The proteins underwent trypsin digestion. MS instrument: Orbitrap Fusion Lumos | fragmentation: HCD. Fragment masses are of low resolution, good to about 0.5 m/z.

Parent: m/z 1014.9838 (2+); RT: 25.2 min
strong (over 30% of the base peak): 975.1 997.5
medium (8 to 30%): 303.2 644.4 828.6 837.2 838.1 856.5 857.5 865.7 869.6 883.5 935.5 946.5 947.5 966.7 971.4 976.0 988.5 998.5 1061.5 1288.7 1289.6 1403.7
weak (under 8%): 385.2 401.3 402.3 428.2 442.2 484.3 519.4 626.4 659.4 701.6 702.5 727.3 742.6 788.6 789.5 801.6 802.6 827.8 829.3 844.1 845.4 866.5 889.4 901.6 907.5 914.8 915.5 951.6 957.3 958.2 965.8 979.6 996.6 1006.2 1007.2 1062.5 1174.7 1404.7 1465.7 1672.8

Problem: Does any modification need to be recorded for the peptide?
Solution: None to report.

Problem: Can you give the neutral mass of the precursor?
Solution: 2027.953 Da, the result of (m/z minus 1.00728) times 2.

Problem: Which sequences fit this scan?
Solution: VTVGPGDDNIDGTGANKDQR
Certainty: 99%

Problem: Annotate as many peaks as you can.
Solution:
303.2 → y2
401.3 → y3-NH3
626.4 → b7
702.5 → y13^2+
837.2 → y16^2+
856.5 → y17-H2O^2+
865.7 → y17^2+
889.4 → y8
946.5 → y9
947.5 → y9 iso1
951.6 → b10-NH3
1006.2 → precursor-H2O^2+
1061.5 → y10
1062.5 → y10 iso1
1174.7 → y11
1288.7 → y12
1289.6 → y12 iso1
1403.7 → y13
1404.7 → y13 iso1
1465.7 → b16-H2O
1672.8 → y16

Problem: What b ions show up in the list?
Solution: b7.

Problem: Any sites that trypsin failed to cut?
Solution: Yes: after K17 (1 in all).

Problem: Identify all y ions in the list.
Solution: y2, y8, y9, y10, y11, y12, y13, y16 and y17.